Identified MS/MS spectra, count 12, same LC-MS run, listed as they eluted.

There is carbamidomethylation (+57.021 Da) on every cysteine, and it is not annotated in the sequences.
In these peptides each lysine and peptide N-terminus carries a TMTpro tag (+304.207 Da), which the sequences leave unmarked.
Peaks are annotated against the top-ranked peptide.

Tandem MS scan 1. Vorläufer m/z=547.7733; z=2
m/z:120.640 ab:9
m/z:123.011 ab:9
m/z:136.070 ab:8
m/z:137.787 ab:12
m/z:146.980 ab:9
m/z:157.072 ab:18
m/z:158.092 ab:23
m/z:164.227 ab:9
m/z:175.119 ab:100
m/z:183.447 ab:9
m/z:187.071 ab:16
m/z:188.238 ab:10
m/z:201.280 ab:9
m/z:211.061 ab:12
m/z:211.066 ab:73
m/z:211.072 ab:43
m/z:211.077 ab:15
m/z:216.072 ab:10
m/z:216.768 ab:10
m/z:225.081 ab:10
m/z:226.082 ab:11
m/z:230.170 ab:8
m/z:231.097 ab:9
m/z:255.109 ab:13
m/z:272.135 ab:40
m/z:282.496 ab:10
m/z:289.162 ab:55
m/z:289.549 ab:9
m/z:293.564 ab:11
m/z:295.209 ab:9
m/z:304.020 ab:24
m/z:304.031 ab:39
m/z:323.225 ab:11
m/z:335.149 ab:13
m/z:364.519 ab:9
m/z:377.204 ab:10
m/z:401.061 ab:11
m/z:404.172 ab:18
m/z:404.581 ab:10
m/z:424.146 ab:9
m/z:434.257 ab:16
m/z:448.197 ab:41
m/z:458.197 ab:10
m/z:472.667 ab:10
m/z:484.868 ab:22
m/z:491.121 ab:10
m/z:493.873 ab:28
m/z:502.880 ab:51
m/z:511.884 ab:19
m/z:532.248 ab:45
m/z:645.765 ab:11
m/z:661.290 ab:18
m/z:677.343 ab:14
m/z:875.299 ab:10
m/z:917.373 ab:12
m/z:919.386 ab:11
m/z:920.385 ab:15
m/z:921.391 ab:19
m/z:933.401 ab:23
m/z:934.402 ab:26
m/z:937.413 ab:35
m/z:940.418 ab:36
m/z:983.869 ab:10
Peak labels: 158.092 y1-17 | 175.119 y1 | 272.135 y2-17 | 289.162 y2 | 434.257 b1 | 458.197 y4-17 | 532.248 y5 | 661.290 y6 | 677.343 b4
Putative IDs:
  EEGGENR: very high
Molecular formula: C37[13C]7H72N12[15N]2O18
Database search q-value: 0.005
Observed mass: 1093.532 Da

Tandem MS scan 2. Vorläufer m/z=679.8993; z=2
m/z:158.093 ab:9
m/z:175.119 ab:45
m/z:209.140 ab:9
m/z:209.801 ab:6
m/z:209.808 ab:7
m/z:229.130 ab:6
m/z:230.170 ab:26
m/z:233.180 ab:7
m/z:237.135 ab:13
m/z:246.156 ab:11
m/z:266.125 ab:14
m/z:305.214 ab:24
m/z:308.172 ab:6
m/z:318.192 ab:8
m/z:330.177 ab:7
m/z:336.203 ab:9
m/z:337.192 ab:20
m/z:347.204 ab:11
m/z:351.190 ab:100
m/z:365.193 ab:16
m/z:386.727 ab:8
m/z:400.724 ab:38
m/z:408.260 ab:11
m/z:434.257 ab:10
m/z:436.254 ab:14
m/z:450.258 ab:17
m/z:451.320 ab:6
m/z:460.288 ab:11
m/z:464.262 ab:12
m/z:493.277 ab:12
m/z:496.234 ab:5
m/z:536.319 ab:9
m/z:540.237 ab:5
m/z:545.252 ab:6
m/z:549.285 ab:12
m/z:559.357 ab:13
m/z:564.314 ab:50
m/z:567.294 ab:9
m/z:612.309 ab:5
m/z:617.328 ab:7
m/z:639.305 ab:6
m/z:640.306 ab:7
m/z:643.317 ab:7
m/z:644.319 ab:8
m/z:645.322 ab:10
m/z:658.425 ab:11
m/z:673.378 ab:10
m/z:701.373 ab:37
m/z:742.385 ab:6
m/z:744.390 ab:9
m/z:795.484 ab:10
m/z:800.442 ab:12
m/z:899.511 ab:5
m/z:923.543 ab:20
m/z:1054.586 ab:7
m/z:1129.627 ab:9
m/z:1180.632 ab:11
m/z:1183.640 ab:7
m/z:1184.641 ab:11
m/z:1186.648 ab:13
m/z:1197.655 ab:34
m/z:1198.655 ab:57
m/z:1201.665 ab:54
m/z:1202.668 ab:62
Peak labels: 158.093 y1-17 | 175.119 y1 | 229.130 y2-17 | 246.156 y2 | 266.125 int(GAH) | 305.214 cleaved tag | 308.172 int(AHV) | 330.177 y3-17 | 336.203 int(HVV) | 347.204 y3 | 365.193 int(GAHV) | 400.724 b5^2 | 408.260 a1 | 436.254 b1 | 450.258 b6^2 | 460.288 y4 | 493.277 b2 | 536.319 a3 | 559.357 y5 | 564.314 b3 | 658.425 y6 | 673.378 a4 | 701.373 b4 | 795.484 y7 | 800.442 b5 | 899.511 b6 | 923.543 y9
Putative IDs:
  MGAHVVLTAR: very high
Molecular formula: C53[13C]7H104N16[15N]2O15S
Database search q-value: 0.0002
Observed mass: 1357.784 Da

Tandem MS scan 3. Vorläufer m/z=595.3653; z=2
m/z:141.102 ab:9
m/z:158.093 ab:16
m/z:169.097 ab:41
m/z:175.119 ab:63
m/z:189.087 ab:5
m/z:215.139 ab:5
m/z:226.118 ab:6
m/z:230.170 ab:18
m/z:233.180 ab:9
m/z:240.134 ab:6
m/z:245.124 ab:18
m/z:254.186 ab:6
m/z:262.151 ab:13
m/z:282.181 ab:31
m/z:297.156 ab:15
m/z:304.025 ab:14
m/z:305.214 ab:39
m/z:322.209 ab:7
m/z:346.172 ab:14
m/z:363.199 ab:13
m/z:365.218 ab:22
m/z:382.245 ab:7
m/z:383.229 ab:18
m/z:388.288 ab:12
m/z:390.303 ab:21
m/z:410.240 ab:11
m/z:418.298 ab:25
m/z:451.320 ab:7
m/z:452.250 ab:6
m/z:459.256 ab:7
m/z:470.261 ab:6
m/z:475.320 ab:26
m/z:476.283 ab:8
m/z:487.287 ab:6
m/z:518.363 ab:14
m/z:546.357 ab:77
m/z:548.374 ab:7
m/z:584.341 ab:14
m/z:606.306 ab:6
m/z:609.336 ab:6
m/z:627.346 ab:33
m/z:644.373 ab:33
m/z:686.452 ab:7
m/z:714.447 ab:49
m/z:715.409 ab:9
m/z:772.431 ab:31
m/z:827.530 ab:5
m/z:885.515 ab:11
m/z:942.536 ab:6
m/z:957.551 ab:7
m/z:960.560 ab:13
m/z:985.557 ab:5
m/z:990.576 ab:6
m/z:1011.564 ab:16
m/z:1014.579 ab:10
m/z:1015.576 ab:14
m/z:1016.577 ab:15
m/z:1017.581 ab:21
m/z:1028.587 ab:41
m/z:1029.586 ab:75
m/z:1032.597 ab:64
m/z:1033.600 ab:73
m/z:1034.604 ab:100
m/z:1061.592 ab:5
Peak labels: 158.093 y1-17 | 175.119 y1 | 226.118 int(GAP) | 240.134 int(APA) | 245.124 y2-17 | 262.151 y2 | 282.181 int(PAL) | 297.156 int(GAPA) | 305.214 cleaved tag | 346.172 y3-17 | 363.199 y3 | 383.229 int(PALT) | 390.303 a1 | 418.298 b1 | 459.256 y4-17 | 470.261 int(PALTS) | 475.320 b2 | 476.283 y4 | 518.363 a3 | 546.357 b3 | 627.346 y6-17 | 644.373 y6 | 686.452 a5 | 714.447 b5 | 715.409 y7 | 772.431 y8 | 827.530 b6
Putative IDs:
  LGAPALTSR: very high
Molecular formula: C46[13C]7H93N13[15N]2O15
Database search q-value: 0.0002
Source protein: Serine hydroxymethyltransferase (Shmt2, A6HQW0)
Organism: Rattus norvegicus
Observed mass: 1188.716 Da

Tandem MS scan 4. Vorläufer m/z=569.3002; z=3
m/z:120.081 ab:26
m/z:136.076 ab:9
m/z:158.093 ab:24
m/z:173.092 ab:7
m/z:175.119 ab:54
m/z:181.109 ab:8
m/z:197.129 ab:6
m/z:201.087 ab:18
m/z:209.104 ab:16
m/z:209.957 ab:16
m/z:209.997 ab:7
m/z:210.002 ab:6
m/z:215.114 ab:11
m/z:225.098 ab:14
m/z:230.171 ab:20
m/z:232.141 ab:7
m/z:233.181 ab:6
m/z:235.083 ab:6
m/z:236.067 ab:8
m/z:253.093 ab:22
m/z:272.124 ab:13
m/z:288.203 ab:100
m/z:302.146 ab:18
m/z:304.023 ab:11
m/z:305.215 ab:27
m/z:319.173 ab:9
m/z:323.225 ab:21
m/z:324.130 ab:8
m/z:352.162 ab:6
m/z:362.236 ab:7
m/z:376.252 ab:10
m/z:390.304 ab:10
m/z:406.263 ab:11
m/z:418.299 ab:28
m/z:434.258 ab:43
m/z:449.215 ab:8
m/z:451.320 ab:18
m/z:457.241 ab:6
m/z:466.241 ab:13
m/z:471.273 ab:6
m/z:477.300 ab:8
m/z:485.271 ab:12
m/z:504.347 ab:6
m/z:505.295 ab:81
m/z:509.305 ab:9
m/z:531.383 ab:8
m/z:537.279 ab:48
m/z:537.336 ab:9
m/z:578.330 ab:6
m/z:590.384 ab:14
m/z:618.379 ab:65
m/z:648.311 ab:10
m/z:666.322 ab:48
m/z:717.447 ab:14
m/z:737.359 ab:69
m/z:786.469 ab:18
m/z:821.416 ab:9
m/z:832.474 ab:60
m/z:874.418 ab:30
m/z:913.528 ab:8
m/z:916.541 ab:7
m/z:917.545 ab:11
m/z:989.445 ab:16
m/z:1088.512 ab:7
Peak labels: 120.081 imm. F | 158.093 y1-17 | 173.092 int(AE-28) | 175.119 y1 | 181.109 int(HA-28) | 201.087 int(AE) | 209.104 int(HA) | 215.114 y2-17 | 225.098 int(DH-28) | 232.141 y2 | 253.093 int(DH) | 272.124 int(AEA) | 302.146 y3-17 | 305.215 cleaved tag | 319.173 y3 | 324.130 int(DHA) | 352.162 int(VDH) | 406.263 a1 | 434.258 b1 | 449.215 y4-17 | 466.241 y4 | 477.300 a2 | 485.271 b6^2 | 505.295 b2 | 537.279 y5 | 590.384 a3 | 618.379 b3 | 648.311 y6-18 | 666.322 y6 | 717.447 b4 | 737.359 y7 | 832.474 b5 | 874.418 y8 | 989.445 y9 | 1088.512 y10
Putative IDs:
  EALVDHAEAFSGR: very high
Molecular formula: C68[13C]7H117N19[15N]2O24
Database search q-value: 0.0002
Observed mass: 1704.879 Da

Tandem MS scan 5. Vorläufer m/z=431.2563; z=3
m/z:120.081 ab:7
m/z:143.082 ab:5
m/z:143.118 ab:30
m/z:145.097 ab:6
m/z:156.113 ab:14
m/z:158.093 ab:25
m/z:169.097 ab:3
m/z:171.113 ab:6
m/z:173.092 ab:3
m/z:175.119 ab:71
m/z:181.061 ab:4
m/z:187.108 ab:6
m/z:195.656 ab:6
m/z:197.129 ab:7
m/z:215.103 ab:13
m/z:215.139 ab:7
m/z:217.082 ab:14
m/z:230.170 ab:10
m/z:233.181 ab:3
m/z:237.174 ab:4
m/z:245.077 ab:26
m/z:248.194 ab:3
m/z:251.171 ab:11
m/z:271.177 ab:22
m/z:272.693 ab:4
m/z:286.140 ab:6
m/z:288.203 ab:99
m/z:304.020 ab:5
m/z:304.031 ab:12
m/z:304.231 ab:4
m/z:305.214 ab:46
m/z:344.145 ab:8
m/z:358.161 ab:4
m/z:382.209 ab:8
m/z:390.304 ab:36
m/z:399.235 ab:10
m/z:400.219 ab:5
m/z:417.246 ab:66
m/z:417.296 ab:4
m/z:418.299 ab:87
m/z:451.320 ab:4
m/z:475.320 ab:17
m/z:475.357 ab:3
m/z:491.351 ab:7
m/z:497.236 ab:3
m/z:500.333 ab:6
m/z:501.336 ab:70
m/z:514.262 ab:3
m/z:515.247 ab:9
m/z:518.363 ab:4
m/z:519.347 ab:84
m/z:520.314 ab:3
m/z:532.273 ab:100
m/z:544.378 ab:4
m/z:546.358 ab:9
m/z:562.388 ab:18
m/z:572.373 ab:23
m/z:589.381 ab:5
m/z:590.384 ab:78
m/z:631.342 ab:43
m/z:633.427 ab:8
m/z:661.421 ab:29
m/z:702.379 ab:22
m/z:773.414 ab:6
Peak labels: 143.082 int(AA) | 143.118 int(AV-28) | 145.097 int(TA-28) | 158.093 y1-17 | 171.113 int(AV) | 173.092 int(TA) | 175.119 y1 | 187.108 int(VD-28) | 215.103 int(VD) | 217.082 int(DE-28) | 245.077 int(DE) | 271.177 y2-17 | 286.140 int(AVD) | 288.203 y2 | 305.214 cleaved tag | 344.145 int(VDE) | 358.161 int(DEL) | 390.304 a1 | 399.235 y3-18 | 400.219 y3-17 | 417.246 y3 | 418.299 b1 | 491.351 a2 | 501.336 b2-18 | 514.262 y4-18 | 515.247 y4-17 | 519.347 b2 | 532.273 y4 | 562.388 a3 | 572.373 b3-18 | 590.384 b3 | 631.342 y5 | 633.427 a4 | 661.421 b4 | 702.379 y6 | 773.414 y7
Putative IDs:
  LTAAVDELR: very high
Molecular formula: C50[13C]7H99N13[15N]2O18
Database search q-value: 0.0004
Source protein: Peroxisomal trans-2-enoyl-CoA reductase (Pecr, Q9WVK3)
Organism: Rattus norvegicus
Observed mass: 1290.747 Da

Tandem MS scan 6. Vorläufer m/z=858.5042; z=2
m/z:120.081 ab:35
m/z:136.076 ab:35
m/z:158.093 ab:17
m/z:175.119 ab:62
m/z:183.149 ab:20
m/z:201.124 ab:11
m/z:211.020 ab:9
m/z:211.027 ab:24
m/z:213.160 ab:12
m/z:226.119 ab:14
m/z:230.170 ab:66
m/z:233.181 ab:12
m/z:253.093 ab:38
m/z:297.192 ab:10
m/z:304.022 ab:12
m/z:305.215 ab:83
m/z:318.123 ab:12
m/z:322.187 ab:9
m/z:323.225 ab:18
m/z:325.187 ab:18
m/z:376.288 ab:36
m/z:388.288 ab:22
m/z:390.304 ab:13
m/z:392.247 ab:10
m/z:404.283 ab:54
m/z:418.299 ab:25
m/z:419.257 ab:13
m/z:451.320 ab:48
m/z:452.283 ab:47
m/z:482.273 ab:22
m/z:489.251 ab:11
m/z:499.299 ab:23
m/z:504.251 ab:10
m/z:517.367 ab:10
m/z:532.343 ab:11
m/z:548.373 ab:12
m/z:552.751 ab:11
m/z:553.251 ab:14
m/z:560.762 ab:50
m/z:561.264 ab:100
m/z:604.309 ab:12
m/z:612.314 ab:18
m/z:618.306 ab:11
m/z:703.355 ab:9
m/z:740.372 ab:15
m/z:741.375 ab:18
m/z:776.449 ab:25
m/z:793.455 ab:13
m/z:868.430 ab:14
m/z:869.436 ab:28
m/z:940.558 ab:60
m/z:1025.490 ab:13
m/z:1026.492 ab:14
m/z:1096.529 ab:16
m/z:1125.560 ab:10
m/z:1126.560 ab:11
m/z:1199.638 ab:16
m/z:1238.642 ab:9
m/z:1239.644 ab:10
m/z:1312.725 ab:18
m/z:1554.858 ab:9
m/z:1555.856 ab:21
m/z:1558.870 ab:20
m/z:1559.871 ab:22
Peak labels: 158.093 y1-17 | 175.119 y1 | 226.119 int(PAG) | 305.215 cleaved tag | 325.187 int(PAGV) | 376.288 a1 | 404.283 b1 | 482.273 y5-17 | 499.299 y5 | 517.367 b2 | 776.449 b5 | 940.558 y9 | 1199.638 y12 | 1312.725 y13
Putative IDs:
  VLSGDLSQLPAGVR: high
Molecular formula: C69[13C]7H131N19[15N]2O23
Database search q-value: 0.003
Observed mass: 1714.994 Da

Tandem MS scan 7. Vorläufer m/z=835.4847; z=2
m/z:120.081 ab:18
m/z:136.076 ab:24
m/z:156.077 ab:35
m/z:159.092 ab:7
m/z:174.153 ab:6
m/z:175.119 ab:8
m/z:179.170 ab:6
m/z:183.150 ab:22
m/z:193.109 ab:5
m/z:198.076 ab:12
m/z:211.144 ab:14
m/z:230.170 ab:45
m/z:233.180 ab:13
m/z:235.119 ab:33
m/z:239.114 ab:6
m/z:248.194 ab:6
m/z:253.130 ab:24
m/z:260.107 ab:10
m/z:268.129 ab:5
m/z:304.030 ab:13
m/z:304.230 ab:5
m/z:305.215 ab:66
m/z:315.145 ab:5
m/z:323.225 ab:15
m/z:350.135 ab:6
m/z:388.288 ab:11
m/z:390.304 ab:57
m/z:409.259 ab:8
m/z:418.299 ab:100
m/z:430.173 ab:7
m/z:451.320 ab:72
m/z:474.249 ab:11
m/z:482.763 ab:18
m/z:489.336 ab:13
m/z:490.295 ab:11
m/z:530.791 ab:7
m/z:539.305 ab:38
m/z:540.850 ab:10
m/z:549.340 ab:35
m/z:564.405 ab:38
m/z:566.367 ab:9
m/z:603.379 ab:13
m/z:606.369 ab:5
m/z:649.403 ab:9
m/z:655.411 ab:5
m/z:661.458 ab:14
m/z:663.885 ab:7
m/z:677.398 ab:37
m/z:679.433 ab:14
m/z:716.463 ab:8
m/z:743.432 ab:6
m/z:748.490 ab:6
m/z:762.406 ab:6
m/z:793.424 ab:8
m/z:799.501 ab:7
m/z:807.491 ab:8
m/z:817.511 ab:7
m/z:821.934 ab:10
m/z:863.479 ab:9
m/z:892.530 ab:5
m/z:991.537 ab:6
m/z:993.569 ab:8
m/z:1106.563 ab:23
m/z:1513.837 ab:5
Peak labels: 159.092 imm. W | 305.215 cleaved tag | 390.304 a1 | 418.299 b1 | 430.173 int(WQD) | 451.320 y1 | 549.340 b2 | 564.405 y2 | 649.403 a3 | 677.398 b3 | 679.433 y3 | 807.491 y4 | 863.479 b4 | 991.537 b5 | 993.569 y5 | 1106.563 b6
Putative IDs:
  IMQWQDIK: very high
Molecular formula: C64[13C]14H126N14[15N]4O19S
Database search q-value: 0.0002
Observed mass: 1668.955 Da

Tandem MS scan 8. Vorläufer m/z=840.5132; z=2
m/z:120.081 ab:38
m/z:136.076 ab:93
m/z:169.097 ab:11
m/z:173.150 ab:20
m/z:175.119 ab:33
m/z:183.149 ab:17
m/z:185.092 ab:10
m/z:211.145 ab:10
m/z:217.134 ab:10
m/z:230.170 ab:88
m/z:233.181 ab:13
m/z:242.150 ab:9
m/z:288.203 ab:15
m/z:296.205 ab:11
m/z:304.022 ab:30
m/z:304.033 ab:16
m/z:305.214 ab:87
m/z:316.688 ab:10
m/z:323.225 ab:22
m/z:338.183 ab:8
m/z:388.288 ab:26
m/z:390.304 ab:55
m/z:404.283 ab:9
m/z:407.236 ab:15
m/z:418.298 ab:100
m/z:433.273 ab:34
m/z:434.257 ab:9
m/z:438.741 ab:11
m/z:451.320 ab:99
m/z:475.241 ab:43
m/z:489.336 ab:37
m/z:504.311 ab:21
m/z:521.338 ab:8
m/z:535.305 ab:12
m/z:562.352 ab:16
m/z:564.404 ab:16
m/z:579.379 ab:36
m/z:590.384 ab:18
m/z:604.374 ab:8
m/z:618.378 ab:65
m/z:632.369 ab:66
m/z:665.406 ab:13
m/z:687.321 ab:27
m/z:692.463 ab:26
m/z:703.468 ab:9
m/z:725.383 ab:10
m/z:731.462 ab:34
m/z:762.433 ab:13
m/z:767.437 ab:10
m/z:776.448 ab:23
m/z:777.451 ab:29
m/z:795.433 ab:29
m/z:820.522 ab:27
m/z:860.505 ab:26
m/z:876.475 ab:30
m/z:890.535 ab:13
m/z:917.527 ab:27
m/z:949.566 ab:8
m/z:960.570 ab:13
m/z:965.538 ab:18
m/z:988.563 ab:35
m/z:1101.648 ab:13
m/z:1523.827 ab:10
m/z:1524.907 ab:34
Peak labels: 242.150 int(GAL) | 305.214 cleaved tag | 390.304 a1 | 418.298 b1 | 451.320 y1 | 489.336 b2 | 562.352 y2-17 | 579.379 y2 | 590.384 a3 | 618.378 b3 | 692.463 y3 | 703.468 a4 | 731.462 b4 | 820.522 y5 | 860.505 b5 | 917.527 b6 | 949.566 y6 | 960.570 a7 | 988.563 b7 | 1101.648 b8
Putative IDs:
  LAELEGALQK: very high
Molecular formula: C63[13C]14H132N14[15N]4O22
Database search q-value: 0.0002
Observed mass: 1679.012 Da

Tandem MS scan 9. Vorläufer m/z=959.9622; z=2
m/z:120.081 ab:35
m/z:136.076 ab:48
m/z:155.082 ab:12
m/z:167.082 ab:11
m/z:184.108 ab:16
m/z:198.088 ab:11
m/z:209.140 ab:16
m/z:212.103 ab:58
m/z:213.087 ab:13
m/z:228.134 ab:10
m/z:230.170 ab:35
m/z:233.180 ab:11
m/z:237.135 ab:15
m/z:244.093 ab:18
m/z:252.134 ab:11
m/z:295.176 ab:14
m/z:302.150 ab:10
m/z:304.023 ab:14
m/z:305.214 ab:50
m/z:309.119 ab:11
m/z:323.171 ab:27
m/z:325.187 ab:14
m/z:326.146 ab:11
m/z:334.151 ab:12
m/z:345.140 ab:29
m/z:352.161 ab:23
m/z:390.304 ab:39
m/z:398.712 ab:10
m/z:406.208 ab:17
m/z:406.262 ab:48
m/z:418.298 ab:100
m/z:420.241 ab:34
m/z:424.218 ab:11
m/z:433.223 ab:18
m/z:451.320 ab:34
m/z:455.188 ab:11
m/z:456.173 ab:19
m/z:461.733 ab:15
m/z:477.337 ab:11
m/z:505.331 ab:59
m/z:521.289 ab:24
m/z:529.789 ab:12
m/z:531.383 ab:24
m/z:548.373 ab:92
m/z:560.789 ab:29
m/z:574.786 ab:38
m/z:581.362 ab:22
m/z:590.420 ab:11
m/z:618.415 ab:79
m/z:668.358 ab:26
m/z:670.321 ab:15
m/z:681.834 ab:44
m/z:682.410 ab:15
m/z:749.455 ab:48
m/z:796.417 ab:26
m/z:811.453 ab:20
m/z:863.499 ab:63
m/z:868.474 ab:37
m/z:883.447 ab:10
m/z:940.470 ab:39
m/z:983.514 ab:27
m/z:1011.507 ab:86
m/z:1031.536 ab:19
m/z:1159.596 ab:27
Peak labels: 120.081 imm. F | 136.076 imm. Y | 305.214 cleaved tag | 352.161 int(HVD) | 420.241 b1 | 521.289 b2 | 574.786 b8^2 | 668.358 b3 | 681.834 b10^2 | 796.417 b4 | 883.447 b5 | 940.470 b6 | 983.514 a7 | 1011.507 b7
Putative IDs:
  DTFQSGAHVDFYDI: very high
Molecular formula: C81[13C]7H124N18[15N]2O28
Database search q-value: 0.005
Observed mass: 1917.910 Da
Another precursor seems to contribute: LYTEGYQVPPGATYTAIEAPK, charge 3, m/z 959.86; its peaks: 451.320 y1 | 548.373 y2 | 581.362 b2 | 682.410 b3 | 811.453 b4 | 868.474 b5 | 1031.536 b6 | 1159.596 b7

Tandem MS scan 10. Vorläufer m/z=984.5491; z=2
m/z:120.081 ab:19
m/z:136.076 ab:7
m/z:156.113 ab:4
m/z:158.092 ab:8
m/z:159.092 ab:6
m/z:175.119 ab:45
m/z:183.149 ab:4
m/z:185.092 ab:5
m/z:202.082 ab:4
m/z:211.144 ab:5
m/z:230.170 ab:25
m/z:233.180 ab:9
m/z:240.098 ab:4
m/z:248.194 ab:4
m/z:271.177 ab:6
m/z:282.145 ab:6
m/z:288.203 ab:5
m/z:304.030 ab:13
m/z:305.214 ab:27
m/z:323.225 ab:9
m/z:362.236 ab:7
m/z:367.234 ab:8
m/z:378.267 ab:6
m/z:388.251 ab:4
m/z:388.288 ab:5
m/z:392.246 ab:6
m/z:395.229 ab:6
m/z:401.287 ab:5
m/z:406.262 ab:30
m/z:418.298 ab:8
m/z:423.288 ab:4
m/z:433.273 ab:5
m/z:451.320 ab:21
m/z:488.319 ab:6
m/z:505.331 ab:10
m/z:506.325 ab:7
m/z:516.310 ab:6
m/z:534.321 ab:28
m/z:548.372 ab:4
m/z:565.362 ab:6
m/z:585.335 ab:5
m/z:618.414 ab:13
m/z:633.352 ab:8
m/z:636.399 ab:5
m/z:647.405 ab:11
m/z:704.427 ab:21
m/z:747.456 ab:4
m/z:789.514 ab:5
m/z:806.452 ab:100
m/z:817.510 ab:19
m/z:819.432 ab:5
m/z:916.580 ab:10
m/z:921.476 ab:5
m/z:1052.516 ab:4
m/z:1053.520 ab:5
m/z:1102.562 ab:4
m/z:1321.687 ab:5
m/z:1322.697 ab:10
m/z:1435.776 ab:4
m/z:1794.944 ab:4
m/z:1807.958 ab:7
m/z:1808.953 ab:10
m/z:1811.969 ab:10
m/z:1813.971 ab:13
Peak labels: 120.081 imm. F | 158.092 y1-17 | 175.119 y1 | 202.082 int(NS) | 271.177 y2-17 | 288.203 y2 | 305.214 cleaved tag | 378.267 a1 | 401.287 y3 | 406.262 b1 | 488.319 y4 | 506.325 a2 | 516.310 b2-18 | 534.321 b2 | 585.335 y5-17 | 647.405 b3 | 704.427 b4 | 789.514 a5 | 806.452 y7 | 817.510 b5 | 916.580 b6 | 921.476 y8 | 1052.516 y9 | 1053.520 y9 iso1 | 1321.687 y12
Putative IDs:
  TQLGLVMDGFNSLLR: very high
Molecular formula: C81[13C]7H147N21[15N]2O25S
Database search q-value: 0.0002
Source protein: Phosphatidylinositol-3-phosphatase SAC1 (Sacm1l, Q9ES21)
Organism: Rattus norvegicus
Observed mass: 1967.084 Da

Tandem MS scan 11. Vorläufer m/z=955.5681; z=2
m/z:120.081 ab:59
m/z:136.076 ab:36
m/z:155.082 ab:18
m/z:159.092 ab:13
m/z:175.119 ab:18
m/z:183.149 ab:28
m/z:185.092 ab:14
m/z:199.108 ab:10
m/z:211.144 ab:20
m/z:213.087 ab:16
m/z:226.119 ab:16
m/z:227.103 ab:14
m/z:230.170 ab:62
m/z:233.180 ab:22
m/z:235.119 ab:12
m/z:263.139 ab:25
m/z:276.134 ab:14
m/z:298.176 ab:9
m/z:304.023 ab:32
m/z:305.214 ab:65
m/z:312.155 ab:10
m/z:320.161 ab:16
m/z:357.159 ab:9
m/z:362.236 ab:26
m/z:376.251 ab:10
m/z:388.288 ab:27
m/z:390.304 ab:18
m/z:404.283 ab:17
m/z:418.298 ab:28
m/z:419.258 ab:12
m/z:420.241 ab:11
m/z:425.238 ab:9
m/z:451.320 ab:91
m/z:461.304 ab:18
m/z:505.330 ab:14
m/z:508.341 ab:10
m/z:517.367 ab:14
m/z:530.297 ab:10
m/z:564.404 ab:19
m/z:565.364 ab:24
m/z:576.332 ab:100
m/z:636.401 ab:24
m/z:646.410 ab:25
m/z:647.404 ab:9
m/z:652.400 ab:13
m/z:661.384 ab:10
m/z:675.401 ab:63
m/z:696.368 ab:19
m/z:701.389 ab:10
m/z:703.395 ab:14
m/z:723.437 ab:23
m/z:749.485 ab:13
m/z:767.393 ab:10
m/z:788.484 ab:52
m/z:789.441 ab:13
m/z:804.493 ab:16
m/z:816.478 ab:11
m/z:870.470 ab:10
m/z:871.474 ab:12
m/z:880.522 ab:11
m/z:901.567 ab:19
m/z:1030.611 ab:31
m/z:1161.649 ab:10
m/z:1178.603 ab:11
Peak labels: 305.214 cleaved tag | 362.236 b1 | 451.320 y1 | 461.304 b2 | 565.364 y2 | 576.332 b3 | 636.401 y3 | 647.404 a4 | 675.401 b4 | 749.485 y4 | 788.484 b5 | 880.522 y5 | 901.567 b6 | 1030.611 b7 | 1161.649 b8
Putative IDs:
  GVDVIIEMLANK: very high
Molecular formula: C73[13C]14H150N16[15N]4O24S
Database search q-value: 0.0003
Source protein: Quinone oxidoreductase (Cryz, Q6AYT0)
Organism: Rattus norvegicus
Observed mass: 1909.122 Da

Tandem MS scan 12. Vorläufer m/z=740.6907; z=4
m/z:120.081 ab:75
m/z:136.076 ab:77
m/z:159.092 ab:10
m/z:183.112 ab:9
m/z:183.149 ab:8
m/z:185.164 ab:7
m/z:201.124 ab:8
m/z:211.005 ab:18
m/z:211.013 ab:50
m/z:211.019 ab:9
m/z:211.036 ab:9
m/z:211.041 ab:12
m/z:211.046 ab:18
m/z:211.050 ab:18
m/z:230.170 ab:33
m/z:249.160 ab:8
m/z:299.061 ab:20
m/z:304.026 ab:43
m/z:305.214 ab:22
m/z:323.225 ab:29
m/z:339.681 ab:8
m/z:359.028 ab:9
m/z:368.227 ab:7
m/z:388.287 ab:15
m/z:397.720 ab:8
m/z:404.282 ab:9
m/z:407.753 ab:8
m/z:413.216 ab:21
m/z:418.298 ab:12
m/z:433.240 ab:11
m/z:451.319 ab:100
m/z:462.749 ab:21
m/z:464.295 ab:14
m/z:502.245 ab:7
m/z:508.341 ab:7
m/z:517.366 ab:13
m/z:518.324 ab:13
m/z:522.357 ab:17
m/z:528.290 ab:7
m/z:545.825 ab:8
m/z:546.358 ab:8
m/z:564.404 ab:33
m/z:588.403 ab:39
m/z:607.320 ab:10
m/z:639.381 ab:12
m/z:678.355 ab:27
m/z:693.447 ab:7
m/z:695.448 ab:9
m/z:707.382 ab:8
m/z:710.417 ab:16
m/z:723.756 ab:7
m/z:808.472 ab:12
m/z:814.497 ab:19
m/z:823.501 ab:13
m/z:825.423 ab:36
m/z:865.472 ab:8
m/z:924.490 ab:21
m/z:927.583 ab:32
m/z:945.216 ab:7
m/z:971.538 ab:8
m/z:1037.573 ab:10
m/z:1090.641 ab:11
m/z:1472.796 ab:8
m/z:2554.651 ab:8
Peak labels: 136.076 imm. Y | 305.214 cleaved tag | 418.298 b1 | 451.319 y1 | 517.366 b2 | 588.403 b3 | 639.381 y3 | 710.417 y4 | 814.497 b5 | 823.501 y5 | 927.583 b6 | 1090.641 b7
Putative IDs:
  IVAPELYIAVGISGAIQHLAGMK: high
Molecular formula: C124[13C]14H229N29[15N]4O35S
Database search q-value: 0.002
Source protein: Electron transfer flavoprotein subunit alpha, mitochondrial (Etfa, P13803)
Organism: Rattus norvegicus
Observed mass: 2958.734 Da

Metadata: The sample comes from Rattus norvegicus. Conditions of this sample: strain: Wistar (RjHan:WI), male; material: liver; fraction: 1. The digest was prepared with trypsin. Acquired on Q Exactive HF with HCD.